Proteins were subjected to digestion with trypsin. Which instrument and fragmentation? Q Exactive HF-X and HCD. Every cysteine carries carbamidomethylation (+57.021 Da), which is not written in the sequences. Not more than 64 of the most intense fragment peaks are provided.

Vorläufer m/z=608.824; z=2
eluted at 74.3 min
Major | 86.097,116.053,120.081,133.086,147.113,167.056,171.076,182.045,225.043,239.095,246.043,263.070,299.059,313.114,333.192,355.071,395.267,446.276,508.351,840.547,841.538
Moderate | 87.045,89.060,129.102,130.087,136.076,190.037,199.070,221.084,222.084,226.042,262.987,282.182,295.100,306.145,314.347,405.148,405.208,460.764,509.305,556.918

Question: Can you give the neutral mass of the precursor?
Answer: 1215.633 Da [(m/z − 1.00728) × 2].

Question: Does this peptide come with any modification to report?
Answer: Yes, the peptide bears oxidation on M2.

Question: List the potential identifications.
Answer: DM[Oxidation]NPALIIWK [99%]

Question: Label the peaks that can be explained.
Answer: 147.113 is y1 | 333.192 is y2 | 446.276 is y3 | 263.070 is b2 | 129.102 is y1-H2O | 130.087 is y1-NH3 | 199.070 is b2-CH4SO | 313.114 is b3-CH4SO | 282.182 is internal PAL | 395.267 is internal PALI | 508.351 is internal PALII | 86.097 is L/I immonium